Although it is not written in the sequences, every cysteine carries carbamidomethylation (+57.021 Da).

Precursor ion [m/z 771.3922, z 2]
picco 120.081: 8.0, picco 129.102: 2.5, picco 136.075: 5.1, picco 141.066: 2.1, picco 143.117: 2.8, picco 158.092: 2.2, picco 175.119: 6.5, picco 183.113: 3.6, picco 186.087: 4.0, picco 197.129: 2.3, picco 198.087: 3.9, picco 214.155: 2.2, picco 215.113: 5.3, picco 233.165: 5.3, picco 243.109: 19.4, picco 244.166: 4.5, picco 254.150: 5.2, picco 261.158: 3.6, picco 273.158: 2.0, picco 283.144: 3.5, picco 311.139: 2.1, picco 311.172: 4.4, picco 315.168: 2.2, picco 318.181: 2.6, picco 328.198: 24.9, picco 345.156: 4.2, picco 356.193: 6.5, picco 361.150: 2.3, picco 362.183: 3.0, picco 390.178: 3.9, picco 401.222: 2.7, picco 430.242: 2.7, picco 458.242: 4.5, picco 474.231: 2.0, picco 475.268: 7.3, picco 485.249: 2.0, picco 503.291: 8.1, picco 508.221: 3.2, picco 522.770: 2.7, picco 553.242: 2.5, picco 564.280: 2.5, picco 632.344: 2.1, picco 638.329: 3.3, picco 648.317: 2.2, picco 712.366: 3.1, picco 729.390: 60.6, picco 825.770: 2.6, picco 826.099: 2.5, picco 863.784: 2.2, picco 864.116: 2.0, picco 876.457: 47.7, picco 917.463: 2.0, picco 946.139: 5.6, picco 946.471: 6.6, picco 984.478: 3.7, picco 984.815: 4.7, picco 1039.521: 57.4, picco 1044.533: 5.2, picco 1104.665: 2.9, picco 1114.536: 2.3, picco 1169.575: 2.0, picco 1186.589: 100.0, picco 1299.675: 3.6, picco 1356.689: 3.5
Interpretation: GGAGIFYFPEASAVR
Match probability: 99%
Modifications: none
Error: +1.6 ppm
Share of listed intensity explained: 75%
Backbone bonds with an ion: 8 of 14
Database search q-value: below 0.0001
Neutral mass: 1540.770 Da
Residues the ladder does not order: G1-A3, P9-E10, A11-V14
Peak labels: 1186.589 y10; 729.390 y7; 1039.521 y9; 876.457 y8; 328.198 y3-NH3; 243.109 b4; 503.291 y5; 120.081 imm F; 175.119 y1; 356.193 b5; 215.113 a4; 233.165 IF-CO internal; 136.075 imm Y; 186.087 b3; 1299.675 y11; 261.158 IF internal; 1356.689 y12; 283.144 FY-CO internal; 712.366 y7-NH3; 318.181 GIF internal; 648.317 b7-H2O; 158.092 a3; 311.139 FY internal; 485.249 b6-H2O

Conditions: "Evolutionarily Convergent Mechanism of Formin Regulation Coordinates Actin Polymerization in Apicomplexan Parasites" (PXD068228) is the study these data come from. The origin of the sample is Toxoplasma gondii ME49. Recorded for this sample: strain: ME49; extract: in-gel tryptic digest. The protease here was trypsin. The peptides were measured on Orbitrap Eclipse.